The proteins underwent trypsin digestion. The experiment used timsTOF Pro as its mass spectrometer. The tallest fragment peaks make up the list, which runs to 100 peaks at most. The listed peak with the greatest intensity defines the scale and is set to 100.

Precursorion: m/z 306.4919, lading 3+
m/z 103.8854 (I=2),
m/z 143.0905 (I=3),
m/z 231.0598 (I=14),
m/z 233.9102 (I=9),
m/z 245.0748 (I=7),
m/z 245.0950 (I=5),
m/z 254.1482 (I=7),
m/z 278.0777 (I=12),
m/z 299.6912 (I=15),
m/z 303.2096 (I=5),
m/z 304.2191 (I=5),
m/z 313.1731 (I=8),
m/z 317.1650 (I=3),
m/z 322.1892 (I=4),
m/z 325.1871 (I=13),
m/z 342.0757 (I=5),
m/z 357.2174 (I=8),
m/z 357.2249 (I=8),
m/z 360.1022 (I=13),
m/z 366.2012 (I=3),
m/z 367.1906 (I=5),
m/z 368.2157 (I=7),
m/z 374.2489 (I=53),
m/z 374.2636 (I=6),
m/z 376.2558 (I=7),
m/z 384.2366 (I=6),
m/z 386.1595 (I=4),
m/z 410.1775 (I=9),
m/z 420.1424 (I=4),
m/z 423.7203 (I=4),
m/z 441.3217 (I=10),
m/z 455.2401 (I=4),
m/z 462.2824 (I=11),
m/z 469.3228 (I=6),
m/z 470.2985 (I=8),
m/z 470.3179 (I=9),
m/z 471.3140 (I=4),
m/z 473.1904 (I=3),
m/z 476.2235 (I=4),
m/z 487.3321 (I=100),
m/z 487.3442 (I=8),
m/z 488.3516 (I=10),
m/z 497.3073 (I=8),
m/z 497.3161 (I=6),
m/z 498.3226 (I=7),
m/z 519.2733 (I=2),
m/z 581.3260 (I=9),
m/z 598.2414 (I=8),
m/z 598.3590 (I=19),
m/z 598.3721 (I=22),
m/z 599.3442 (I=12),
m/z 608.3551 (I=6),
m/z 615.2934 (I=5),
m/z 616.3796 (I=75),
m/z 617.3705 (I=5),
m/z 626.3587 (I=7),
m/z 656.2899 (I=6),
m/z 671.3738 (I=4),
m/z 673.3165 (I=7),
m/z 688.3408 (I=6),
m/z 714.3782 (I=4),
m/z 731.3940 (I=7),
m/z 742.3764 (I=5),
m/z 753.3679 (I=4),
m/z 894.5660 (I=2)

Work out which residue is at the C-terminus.
R, arginine.

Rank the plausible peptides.
ADDELAKR [near certain]

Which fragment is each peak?
- 303.21: y2 +KR
- 374.25: y3 +A
- 487.33: y4 +L
- 616.38: y5 +E
- 731.39: y6 +D
- 366.20: y6^2
- 423.72: y7^2 +D
- 357.22: y3-NH3
- 469.32: y4-H2O
- 470.32: y4-NH3
- 598.37: y5-H2O
- 599.34: y5-NH3
- 299.69: y5-H2O^2
- 714.38: y6-NH3
- 231.06: int(DD)
- 245.07: int(DE)
- 360.10: int(DDE)

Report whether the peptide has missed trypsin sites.
Number missed: 1, directly after K7.

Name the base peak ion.
Identity of m/z 487.3321: y4 - the last 4 residues (LAKR), charge 1+.

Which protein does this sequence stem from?
Trigger factor (tig, P0CAX0), residues 256 to 263.